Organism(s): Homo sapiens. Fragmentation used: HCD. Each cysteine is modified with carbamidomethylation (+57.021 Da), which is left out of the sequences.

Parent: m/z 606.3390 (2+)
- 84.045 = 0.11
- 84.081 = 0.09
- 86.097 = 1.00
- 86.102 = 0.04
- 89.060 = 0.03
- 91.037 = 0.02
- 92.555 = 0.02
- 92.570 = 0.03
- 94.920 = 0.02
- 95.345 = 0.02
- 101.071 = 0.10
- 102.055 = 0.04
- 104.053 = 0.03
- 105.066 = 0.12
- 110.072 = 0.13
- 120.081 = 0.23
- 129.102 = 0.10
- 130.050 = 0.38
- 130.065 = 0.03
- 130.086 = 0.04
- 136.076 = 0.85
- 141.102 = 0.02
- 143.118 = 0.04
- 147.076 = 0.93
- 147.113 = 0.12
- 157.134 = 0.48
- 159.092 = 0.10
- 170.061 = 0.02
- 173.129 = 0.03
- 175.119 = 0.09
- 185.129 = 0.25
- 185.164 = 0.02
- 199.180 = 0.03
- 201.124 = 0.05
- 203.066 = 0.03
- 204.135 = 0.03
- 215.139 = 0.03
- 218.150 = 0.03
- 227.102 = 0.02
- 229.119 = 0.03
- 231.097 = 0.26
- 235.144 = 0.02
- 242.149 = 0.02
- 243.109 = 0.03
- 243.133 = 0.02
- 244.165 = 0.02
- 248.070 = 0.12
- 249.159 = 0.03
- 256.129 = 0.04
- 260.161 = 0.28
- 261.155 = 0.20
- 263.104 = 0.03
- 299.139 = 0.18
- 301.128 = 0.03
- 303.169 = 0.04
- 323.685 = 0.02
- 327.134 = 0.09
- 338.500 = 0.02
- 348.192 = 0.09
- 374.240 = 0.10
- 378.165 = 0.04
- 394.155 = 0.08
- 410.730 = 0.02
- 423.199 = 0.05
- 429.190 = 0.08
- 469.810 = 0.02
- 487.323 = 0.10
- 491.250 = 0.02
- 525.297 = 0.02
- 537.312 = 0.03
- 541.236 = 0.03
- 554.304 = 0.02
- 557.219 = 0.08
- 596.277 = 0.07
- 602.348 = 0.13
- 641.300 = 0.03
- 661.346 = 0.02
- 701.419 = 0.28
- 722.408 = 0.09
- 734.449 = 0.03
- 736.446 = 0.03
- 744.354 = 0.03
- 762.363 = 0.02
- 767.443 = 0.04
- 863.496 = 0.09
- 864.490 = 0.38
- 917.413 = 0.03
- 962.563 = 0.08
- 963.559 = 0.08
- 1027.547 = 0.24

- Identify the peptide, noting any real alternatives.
  ALYYVDLIGGK - 99%

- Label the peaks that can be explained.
  imm K-NH3 = 84.081, imm L/I = 86.097, y(1)-H2O+ = 129.102, y(1)-NH3+ = 130.086, imm Y = 136.076, y(1)+ = 147.113, a(2)+ = 157.134, b(2)+ = 185.129, int. DL-CO = 201.124, y(2)+ = 204.135, int. DL = 229.119, y(5)++ = 244.165, y(3)+ = 261.155, int. YY-CO = 299.139, int. YY = 327.134, b(3)+ = 348.192, y(4)+ = 374.240, int. YVD = 378.165, y(5)+ = 487.323, int. YVDL = 491.250, y(6)+ = 602.348, y(7)+ = 701.419, y(8)+ = 864.490, y(9)+ = 1027.547

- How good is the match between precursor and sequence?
  The calculated m/z equals 606.3372; accordingly, the error equals +3.0 ppm.